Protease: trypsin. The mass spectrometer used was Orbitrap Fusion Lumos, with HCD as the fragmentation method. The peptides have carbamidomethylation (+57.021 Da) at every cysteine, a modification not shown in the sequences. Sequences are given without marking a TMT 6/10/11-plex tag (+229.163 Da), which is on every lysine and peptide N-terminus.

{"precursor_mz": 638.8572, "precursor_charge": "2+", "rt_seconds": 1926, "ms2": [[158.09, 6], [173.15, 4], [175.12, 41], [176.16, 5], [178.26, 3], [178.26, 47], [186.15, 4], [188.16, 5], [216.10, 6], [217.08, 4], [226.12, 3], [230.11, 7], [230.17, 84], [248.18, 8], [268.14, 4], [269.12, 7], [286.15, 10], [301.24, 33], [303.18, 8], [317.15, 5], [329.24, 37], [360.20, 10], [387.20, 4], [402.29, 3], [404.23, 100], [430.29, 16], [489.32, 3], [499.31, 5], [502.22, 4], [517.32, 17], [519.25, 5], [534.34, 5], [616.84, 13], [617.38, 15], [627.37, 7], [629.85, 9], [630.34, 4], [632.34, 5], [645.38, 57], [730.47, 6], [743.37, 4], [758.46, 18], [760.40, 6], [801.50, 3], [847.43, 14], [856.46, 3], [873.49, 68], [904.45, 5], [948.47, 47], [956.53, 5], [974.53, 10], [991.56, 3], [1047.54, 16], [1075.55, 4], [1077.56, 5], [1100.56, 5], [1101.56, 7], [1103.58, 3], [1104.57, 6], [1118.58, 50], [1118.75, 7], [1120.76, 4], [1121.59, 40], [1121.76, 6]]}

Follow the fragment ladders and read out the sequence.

Precursor (2+) at m/z 638.8572: neutral mass 1275.700 Da.

y series, C-terminal end first, starting from the mass of water plus a proton (19.018):
y1 175.12: +156.10 = R
y2 303.18: +128.06 = Q
y3 404.23: +101.05 = T
y4 519.25: +115.02 = D
y5 632.34: +113.09 = L/I
y6 760.40: +128.06 = Q
y7 847.43: +87.03 = S
y8 948.47: +101.04 = T
Gap from the last y ion to MH+: 328.24 = V with the terminal +229.16

b ladder as read from the N-terminus, with a proton (1.007) as the base:
b1 329.24: +328.23 = V with the terminal +229.16
b2 430.29: +101.05 = T
b3 517.32: +87.03 = S
b4 645.38: +128.06 = Q
b5 758.46: +113.08 = L/I
b6 873.49: +115.03 = D
b7 974.53: +101.04 = T
Final b -> MH+ less water: 284.17 = a gap, perhaps Q + R

Record: peptide VTSQIDTQR, matched; mass 1275.699 Da, calculated. Telling L from I takes more than these masses.

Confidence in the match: 0.99
What each peak is: 404.23 y(3), 230.17 whole tag, 873.49 b(6), 645.38 b(4), 948.47 y(8), 175.12 y(1), 329.24 b(1), 301.24 a(1), 758.46 b(5), 517.32 b(3), 430.29 b(2), 617.38 a(4), 847.43 y(7), 974.53 b(7), 286.15 y(2)-NH3, 629.85 p-H2O(2+), 303.18 y(2), 230.11 internal TQ, 627.37 b(4)-H2O, 158.09 y(1)-NH3, 760.40 y(6), 216.10 internal SQ, 730.47 a(5), 499.31 b(3)-H2O, 956.53 b(7)-H2O, 632.34 y(5), 519.25 y(4), 317.15 internal TSQ, 387.20 y(3)-NH3, 502.22 y(4)-NH3, 630.34 p-NH3(2+), 743.37 y(6)-NH3, 217.08 internal DT, 856.46 b(6)-NH3, 402.29 a(2), 489.32 a(3)